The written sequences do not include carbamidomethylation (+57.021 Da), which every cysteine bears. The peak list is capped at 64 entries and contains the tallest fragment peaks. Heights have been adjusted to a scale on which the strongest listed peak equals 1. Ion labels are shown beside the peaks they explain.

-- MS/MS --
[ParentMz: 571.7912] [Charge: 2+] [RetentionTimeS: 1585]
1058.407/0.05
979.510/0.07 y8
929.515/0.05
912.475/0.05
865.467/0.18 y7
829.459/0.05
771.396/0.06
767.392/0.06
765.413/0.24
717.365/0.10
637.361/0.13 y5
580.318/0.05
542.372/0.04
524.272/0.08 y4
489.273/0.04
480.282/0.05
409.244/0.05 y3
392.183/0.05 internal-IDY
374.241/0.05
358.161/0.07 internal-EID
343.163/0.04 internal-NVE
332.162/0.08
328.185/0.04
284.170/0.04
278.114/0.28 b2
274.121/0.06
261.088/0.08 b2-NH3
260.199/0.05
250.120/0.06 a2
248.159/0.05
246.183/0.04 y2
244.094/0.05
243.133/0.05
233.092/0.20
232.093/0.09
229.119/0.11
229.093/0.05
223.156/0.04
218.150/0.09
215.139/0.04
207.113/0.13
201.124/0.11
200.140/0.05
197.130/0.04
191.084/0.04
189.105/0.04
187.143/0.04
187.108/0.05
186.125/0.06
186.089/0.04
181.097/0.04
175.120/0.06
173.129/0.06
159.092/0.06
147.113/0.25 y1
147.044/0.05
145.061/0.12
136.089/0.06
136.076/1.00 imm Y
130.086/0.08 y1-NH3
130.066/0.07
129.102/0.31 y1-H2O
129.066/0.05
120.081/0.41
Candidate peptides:
1) YNVEIDYVK (confidence 99%)
PTMs: none
Molecular formula: C53H79N11O17
Precursor mass error: +2.0 ppm
Share of listed intensity explained: 44%
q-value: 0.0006
Residues the ladder does not order: V3-E4

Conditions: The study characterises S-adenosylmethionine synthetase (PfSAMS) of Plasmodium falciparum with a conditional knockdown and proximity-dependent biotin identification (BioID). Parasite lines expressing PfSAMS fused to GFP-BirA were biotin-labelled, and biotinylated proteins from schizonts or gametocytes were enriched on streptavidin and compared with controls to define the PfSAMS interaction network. Conditions of this sample: organism: Plasmodium falciparum; strain: NF54; extract: streptavidin pull-down of biotinylated proteins; method: nanoLC-MS/MS Orbitrap Exploris 480 DDA positive mode. The digest was prepared with trypsin. The peptide ions were fragmented by HCD.